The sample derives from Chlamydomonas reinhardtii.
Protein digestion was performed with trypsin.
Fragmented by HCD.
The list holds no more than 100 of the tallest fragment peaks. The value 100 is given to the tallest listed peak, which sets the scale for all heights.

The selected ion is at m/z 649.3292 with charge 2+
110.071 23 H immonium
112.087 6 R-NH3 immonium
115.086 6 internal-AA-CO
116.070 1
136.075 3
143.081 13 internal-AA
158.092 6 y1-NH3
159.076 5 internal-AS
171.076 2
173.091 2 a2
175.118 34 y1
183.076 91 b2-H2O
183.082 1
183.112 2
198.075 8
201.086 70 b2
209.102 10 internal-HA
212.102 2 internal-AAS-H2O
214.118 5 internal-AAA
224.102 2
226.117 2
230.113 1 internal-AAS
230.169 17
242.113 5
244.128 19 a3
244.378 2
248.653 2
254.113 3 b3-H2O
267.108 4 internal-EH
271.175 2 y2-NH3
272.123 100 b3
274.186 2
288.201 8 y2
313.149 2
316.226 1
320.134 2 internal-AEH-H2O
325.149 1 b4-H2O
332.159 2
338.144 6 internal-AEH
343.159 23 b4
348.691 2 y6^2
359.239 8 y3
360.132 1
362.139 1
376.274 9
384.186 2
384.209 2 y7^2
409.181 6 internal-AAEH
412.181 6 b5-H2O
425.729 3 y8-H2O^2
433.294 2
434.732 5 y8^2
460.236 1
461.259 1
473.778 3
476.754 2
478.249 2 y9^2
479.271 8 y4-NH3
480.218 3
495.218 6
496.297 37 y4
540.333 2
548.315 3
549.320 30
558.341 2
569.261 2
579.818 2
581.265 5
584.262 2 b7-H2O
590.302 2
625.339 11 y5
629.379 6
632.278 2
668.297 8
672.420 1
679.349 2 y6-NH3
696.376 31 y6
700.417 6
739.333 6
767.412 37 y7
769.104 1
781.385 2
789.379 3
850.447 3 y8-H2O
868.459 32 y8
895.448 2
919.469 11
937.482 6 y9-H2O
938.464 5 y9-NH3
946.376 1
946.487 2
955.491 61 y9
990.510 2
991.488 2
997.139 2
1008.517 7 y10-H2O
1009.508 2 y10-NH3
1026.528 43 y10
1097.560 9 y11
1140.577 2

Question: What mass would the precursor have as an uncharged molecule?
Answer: First m/z − 1.00728, then × 2: 1296.644 Da.

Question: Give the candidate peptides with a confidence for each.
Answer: {"(ac)-SAAASTAAEHALR": "99%"}